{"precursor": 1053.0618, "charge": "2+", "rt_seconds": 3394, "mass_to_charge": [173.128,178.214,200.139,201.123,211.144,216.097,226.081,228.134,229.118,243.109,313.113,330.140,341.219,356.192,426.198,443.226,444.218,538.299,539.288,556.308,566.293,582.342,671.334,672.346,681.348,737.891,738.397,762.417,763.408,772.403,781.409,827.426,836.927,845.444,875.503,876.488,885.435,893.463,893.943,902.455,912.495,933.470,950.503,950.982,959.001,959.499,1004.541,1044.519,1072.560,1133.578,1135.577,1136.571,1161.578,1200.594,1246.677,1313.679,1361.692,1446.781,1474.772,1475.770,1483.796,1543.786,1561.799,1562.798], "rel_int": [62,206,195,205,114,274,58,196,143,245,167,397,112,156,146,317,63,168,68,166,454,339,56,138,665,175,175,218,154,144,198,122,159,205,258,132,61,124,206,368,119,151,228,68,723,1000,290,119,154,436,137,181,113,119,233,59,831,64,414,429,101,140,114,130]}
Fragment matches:
b2: 201.123
b5: 566.293
b7: 762.417
b8: 875.503
b9: 1004.541
b10: 1133.578
b11: 1246.677
b12: 1361.692
b12++: 681.348
b13: 1474.772
b13++: 737.891
b14: 1561.799
b14++: 781.409
b15++: 845.444
b16++: 902.455
b17++: 959.001
b12-H2O++: 672.346
b14-H2O: 1543.786
b14-H2O++: 772.403
b15-NH3++: 836.927
b16-H2O++: 893.463
b16-NH3++: 893.943
b17-NH3++: 950.503
a2: 173.128
a5: 538.299
a13: 1446.781
int(NL-CO): 200.139
int(SQ): 216.097
int(NL): 228.134
int(LD): 229.118
int(QN): 243.109
int(SQN): 330.140
int(NLI): 341.219
int(QNL): 356.192
int(LSQN): 443.226
b13++ isotope: 738.397
b7 isotope: 763.408
b17++ isotope: 959.499
b13 isotope: 1475.770
b14 isotope: 1562.798
Possible sequences:
1. SLLDHPVLEELDLSQNLIG, near certain
PTMs: none
Elemental formula: C93H153N23O32
Calculated monoisotopic mass: 2104.1052 Da
Matched intensity: 79%
Cleavages seen: 13 of 18
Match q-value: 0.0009
Termini: one end was not made by the enzyme
Order taken from the database: S1-L2, L3-H5, P6-V7, I18-G19

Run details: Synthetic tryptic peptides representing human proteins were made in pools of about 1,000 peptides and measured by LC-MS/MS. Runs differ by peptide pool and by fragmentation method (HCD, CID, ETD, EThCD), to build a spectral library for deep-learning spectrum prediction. The sample: run type: standard; material: synthetic tryptic peptide pool. Acquired on Orbitrap Fusion ETD with HCD. These are synthetic peptides, not a digest.